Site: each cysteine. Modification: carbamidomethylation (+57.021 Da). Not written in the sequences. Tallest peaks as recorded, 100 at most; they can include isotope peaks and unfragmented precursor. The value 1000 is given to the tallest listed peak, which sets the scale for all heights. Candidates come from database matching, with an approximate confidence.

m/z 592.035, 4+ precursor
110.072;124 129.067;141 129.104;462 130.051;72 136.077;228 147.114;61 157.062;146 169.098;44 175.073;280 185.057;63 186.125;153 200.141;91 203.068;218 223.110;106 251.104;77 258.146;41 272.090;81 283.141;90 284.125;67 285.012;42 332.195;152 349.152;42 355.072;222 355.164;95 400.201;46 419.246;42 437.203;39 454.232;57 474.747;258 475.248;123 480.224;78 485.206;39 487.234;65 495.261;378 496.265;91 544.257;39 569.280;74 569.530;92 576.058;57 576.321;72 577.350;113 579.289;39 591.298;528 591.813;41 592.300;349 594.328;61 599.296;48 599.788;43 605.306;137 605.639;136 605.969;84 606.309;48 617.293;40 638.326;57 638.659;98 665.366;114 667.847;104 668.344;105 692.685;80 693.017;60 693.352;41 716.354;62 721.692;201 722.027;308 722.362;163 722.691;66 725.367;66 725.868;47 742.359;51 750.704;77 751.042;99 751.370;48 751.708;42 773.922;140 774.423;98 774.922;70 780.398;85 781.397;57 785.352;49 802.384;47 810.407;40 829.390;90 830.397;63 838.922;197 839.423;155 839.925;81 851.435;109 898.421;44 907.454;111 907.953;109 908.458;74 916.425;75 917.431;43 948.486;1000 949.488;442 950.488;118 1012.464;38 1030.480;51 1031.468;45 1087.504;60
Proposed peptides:
#1 N[Deamidated]SSYVHGGLDSNGKPADAVYGQK - confident, 99%
Calculated monoisotopic mass: 2364.0982 Da; Matched intensity: 72%; Backbone bonds with an ion: 17 of 22; From protein: Ras GTPase-activating protein-binding protein 1 (G3BP1, Q13283); Organism: Homo sapiens; Observed mass: 2364.111 Da
Explained peaks: 110.072: imm. H, 129.104: y1-H2O+, 136.077: imm. Y, 147.114: y1+, 169.098: int(PA), 175.073: a2+, 185.057: b2-H2O+, 186.125: int(GK), 203.068: b2+, 223.110: int(SY-CO), 251.104: int(SY), 258.146: y2-NH3+, 272.090: b3-H2O+, 284.125: int(PAD), 332.195: y3+, 349.152: int(YGQ), 355.164: int(PADA), 400.201: int(YVH), 437.203: int(SSYV), 454.232: int(PADAV), 474.747: y9++, 475.248: y9++ isotope, 487.234: int(SYVH), 495.261: y4+, 496.265: y4+ isotope, 594.328: y5+, 605.306: y18+++, 605.639: y18+++ isotope, 605.969: y18+++ 2nd isotope, 606.309: y18+++ 3rd isotope, 638.326: y19+++, 638.659: y19+++ isotope, 665.366: y6+, 667.847: y13++, 668.344: y13++ isotope, 692.685: y20+++, 693.017: y20+++ isotope, 693.352: y20+++ 2nd isotope, 716.354: y14-H2O++, 721.692: y21+++, 722.027: y21+++ isotope, 722.362: y21+++ 2nd isotope, 722.691: y21+++ 3rd isotope, 725.367: y14++, 725.868: y14++ isotope, 750.704: y22+++, 751.042: y22+++ isotope, 751.370: y22+++ 2nd isotope, 751.708: y22+++ 3rd isotope, 780.398: y7+, 781.397: y7+ isotope, 810.407: y16++, 838.922: y17++, 839.423: y17++ isotope, 839.925: y17++ 2nd isotope, 851.435: y8+, 898.421: b9-H2O+, 907.454: y18++, 907.953: y18++ isotope, 908.458: y18++ 2nd isotope, 916.425: b9+, 917.431: b9+ isotope, 948.486: y9+, 949.488: y9+ isotope, 950.488: y9+ 2nd isotope

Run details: Origin (species): Homo sapiens. Cleaved with trypsin. MS2 fragmentation method: HCD.